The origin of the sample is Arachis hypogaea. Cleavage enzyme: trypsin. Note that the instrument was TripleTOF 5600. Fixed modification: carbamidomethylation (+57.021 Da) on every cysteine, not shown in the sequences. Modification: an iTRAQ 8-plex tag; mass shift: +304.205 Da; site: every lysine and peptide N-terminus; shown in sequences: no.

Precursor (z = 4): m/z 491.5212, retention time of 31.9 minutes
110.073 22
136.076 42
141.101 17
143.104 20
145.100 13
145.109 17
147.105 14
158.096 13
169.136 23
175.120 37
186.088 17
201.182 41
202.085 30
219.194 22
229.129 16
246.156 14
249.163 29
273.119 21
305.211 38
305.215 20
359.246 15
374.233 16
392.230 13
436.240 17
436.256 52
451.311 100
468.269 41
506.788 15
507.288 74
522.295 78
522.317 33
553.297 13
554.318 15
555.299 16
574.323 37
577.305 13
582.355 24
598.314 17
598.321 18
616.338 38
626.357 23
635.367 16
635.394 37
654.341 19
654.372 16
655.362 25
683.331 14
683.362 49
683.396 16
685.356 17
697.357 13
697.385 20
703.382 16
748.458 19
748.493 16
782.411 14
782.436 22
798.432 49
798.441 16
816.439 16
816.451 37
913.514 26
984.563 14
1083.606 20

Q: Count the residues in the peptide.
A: Number of residues: 12.

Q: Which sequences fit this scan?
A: {"YSQVVSNALDMK": 0.99}

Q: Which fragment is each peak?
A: y1 (451.31), y2 (582.36), y3 (697.39), b1 (468.27), b2 (555.30), b3 (683.36), b4 (782.44), a3 (655.36), internal-SNA (273.12), immonium Y (136.08), tag ion (305.21)

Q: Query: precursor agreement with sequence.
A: Since the calculated m/z is 491.5249, the error works out to -7.6 ppm.

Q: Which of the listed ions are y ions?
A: y1, y2 and y3.

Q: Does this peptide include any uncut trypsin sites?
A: The peptide contains none.

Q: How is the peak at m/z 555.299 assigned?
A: You are looking at b2 at m/z 555.299, which corresponds to the first 2 residues (YS), charge 1+.